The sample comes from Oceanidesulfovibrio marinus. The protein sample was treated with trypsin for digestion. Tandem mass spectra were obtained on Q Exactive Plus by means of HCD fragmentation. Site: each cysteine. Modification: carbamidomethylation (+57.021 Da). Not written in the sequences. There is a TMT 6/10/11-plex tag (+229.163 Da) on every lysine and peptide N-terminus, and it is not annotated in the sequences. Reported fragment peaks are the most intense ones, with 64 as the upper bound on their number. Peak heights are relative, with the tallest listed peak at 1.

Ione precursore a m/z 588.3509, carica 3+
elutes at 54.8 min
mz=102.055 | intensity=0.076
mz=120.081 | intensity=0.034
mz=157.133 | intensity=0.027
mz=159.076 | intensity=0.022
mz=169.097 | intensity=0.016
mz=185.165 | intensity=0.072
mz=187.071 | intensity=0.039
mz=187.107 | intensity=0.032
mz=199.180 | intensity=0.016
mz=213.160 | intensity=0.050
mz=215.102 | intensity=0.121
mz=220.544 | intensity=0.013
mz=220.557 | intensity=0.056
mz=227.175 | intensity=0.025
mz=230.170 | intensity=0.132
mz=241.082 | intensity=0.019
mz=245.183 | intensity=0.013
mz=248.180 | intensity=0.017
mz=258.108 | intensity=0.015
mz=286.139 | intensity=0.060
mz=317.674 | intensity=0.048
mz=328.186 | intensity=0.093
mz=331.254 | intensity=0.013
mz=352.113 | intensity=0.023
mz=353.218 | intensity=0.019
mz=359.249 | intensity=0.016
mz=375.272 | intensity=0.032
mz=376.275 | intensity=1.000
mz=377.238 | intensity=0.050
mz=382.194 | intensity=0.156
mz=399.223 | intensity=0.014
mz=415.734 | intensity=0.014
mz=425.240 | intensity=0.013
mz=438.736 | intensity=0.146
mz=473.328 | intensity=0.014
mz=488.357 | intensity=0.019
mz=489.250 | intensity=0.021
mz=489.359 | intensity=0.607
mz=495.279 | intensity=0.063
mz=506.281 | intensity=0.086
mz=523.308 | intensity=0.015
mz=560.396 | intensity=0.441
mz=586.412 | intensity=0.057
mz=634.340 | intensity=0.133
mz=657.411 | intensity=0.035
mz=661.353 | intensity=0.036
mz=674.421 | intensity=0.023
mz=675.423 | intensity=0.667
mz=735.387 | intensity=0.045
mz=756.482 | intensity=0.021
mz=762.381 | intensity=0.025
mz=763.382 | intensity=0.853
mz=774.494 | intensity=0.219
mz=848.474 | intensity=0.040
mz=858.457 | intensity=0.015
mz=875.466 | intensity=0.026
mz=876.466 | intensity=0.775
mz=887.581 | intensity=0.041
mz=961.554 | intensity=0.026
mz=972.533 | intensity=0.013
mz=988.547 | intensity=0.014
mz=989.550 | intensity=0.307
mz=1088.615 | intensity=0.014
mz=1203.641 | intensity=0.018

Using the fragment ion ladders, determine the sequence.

The precursor is at m/z 588.3509, its charge is 3+, and its neutral mass is 1762.031 Da.

y ions: C-terminus first, starting mass water plus a proton (19.018):
y1 376.275: +357.257 = K(+229.16)
y2 489.359: +113.084 = L/I
y3 560.396: +71.037 = A
y4 675.423: +115.027 = D
y5 774.494: +99.071 = V
y6 887.581: +113.087 = L/I
What is left from the last y ion to MH+: 875.46 = a gap, not read here

Take a proton (1.007) as the start and read the b series from the N-terminus:
b1 377.238: +376.231 = F with the terminal +229.16
b2 506.281: +129.043 = E
b3 634.340: +128.059 = Q
b4 763.382: +129.042 = E
b5 876.466: +113.084 = L/I
b6 989.550: +113.084 = L/I
b7 1088.615: +99.065 = V
b8 1203.641: +115.026 = D
Remaining mass between the last b ion and MH+ - H2O: 541.39 = a gap, not read here

Matched peptide: FEQELLVDALK. Calculated mass: 1762.028 Da. Caveat: nothing in these steps tells L from I.

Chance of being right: 0.99
Marked peaks: 102.055 is immonium E; 120.081 is immonium F; 159.076 is DA-CO internal; 185.165 is LV-CO internal; 187.071 is DA internal; 187.107 is VD-CO internal; 199.180 is LL-CO internal; 213.160 is LV internal; 215.102 is VD internal; 227.175 is LL internal; 230.170 is cleaved tag; 245.183 is y2 2+; 258.108 is EQ internal; 286.139 is VDA internal; 328.186 is LVD internal; 359.249 is y1-NH3; 376.275 is y1; 377.238 is b1; 399.223 is LVDA internal; 489.359 is y2; 506.281 is b2; 560.396 is y3; 634.340 is b3; 657.411 is y4-H2O; 675.423 is y4; 735.387 is a4; 756.482 is y5-H2O; 763.382 is b4; 774.494 is y5; 848.474 is a5; 858.457 is b5-H2O; 876.466 is b5; 887.581 is y6; 961.554 is a6; 989.550 is b6; 1088.615 is b7; 1203.641 is b8